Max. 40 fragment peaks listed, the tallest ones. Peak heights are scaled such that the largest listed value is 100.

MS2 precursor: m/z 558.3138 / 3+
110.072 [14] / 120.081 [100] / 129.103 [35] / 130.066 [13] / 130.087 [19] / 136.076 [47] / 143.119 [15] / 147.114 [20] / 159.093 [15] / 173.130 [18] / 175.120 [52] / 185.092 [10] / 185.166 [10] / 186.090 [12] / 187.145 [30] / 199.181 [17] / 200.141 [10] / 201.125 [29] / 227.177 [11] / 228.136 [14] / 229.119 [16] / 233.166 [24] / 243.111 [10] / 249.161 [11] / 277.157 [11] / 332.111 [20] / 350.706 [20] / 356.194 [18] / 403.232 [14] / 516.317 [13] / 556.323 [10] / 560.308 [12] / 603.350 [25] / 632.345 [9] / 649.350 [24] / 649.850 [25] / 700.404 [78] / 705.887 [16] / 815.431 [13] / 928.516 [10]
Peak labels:
mz,ion
175.120,y1 +R
403.232,y3 +LD
516.317,y4 +I
603.350,y5 +S
700.404,y6 +P
350.706,y6²⁺
815.431,y7 +D
928.516,y8 +L
228.136,b2 +IN
356.194,b4 +AG
632.345,b6 +IY
200.141,a2
243.111,int NAG
136.076,Imm-Y
Assignment: INAGIYLLDPSILDR
ID confidence: 99%
Mods: none
Elemental formula: C76H125N19O23
Monoisotopic mass: 1671.9196 Da
Backbone bonds with an ion: 10 of 14
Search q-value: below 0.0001
Order not fixed by the main ion series: I1-N2, A3-G4, I5-Y6, L13-D14

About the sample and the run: Cleaved with trypsin. Fragmentation used: HCD.